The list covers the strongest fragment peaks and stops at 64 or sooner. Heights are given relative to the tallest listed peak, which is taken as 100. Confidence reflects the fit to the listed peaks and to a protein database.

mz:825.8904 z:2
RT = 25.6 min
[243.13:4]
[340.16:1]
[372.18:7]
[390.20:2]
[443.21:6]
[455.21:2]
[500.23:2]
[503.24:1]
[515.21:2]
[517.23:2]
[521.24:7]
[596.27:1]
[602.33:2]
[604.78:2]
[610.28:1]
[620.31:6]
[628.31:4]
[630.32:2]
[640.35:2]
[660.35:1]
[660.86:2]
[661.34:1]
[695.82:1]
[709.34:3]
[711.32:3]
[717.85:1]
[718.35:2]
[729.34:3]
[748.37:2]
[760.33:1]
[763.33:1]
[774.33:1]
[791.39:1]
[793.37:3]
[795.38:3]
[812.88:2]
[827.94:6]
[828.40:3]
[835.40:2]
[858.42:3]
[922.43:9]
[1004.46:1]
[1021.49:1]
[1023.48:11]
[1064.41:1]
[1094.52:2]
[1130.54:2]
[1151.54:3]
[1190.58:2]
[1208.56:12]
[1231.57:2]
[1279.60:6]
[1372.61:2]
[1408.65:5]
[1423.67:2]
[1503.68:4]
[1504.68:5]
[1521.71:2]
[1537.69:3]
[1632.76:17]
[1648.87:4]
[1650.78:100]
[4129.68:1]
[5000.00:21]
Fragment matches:
  243.13 b2
  372.18 b3
  443.21 b4
  500.23 b5
  503.24 y9-H2O²⁺
  521.24 y4
  596.27 y12-NH3²⁺
  604.78 y12²⁺
  610.28 b7-H2O
  620.31 y5
  628.31 b7
  695.82 y14-H2O²⁺
  711.32 b8-H2O
  729.34 b8
  748.37 y6
  835.40 y7
  922.43 y8
  1023.48 y9
  1094.52 y10
  1130.54 b12
  1151.54 y11
  1208.56 y12
  1279.60 y13
  1372.61 b14-H2O
  1408.65 y14
  1504.68 b15
  1537.69 y15
  1650.78 precursor
Best match: LEEAGGATSSQVEMNK [secure]
PTMs: none; Molecular formula: C66H111N19O28S; Monoisotopic mass: 1649.7567 Da; Precursor mass error: +5.8 ppm; Matched intensity: 66%; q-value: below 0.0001; Measured neutral mass: 1649.766 Da

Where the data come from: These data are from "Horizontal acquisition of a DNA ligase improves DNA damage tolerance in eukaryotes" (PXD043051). The material is from Adineta vaga. Experimental condition: material: whole animal soluble protein extract. enzyme=trypsin. Mass spectrometer used: timsTOF Pro.